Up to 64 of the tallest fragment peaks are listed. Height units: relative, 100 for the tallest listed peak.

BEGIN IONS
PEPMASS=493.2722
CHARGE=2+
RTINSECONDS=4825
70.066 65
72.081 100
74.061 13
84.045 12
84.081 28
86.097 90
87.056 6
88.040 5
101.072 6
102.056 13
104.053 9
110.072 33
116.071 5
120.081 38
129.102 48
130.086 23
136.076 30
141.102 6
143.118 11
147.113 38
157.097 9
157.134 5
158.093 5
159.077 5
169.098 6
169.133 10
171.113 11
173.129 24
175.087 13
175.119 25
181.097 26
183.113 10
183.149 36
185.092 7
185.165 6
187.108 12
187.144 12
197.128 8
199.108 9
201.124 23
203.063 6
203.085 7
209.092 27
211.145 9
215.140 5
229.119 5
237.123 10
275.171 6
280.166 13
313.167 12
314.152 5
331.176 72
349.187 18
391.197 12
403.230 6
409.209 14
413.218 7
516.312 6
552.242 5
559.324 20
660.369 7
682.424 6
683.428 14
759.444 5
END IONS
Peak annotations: imm P = 70.066; imm V = 72.081; imm T = 74.061; imm E-18 = 84.045; imm K-17 = 84.081; imm L/I = 86.097; a1 = 102.056; y1-18 = 129.102; y1-17 = 130.086; y1 = 147.113; a2 = 199.108; b2-18 = 209.092; y4(2+) = 280.166; y2-18 = 331.176; y2 = 349.187; b4-18 = 409.209; PIW[Oxidation] internal = 413.218; y4 = 559.324; y5 = 660.369; y6 = 759.444
First choice: EPVTPIW[Oxidation]K
Match confidence: fairly confident, 90%
Modifications: oxidation on W7
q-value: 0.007
Residues the ladder does not order: E1-P2, P5-I6

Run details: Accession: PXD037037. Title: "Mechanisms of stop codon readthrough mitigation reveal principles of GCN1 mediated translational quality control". The study's record names Caenorhabditis elegans and Homo sapiens. Protease for the digest: trypsin. Instrument and fragmentation method: Q Exactive HF, HCD.